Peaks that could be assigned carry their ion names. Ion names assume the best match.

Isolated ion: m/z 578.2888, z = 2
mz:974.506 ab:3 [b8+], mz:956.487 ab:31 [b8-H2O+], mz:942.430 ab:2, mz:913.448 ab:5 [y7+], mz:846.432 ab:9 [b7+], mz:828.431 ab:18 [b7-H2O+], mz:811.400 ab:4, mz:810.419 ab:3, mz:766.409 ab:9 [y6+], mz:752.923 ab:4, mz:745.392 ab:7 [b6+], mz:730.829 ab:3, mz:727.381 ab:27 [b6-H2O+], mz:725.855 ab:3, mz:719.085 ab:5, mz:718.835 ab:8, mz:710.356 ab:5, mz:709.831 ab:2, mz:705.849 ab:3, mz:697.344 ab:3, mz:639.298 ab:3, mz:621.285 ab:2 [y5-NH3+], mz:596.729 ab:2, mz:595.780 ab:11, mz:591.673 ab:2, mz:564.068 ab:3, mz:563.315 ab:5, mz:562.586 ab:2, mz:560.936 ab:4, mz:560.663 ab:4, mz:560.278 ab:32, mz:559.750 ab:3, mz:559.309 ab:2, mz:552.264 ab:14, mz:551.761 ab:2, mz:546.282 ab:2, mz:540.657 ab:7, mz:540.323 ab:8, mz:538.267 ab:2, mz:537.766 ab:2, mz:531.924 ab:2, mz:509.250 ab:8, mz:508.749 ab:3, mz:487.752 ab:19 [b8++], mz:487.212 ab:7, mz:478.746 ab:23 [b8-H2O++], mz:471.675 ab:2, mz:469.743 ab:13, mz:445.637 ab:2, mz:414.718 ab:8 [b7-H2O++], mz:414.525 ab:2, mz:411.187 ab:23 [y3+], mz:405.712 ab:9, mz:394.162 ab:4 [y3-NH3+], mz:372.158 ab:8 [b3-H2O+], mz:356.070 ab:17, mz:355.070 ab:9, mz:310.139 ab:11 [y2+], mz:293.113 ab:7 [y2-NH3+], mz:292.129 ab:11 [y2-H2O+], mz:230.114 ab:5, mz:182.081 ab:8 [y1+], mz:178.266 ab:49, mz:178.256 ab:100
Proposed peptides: {"ELM(ox)KNLTQY": "99%"}
Calculated monoisotopic mass: 1154.5642 Da
Intensity explained: 38%
Cleavages seen: 5 of 8
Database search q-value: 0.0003
Protein's organism: Homo sapiens
Precursor neutral mass: 1154.563 Da

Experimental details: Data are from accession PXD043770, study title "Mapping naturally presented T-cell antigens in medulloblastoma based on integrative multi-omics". The sample material stems from Homo sapiens. Conditions of this sample: material: brain tumor tissue; clinical group: medulloblastoma; extract: HLA class I immunoprecipitation (W6/32). These are peptides measured without any protease digest. Fragmentation: CID; instrument: Orbitrap Fusion Lumos.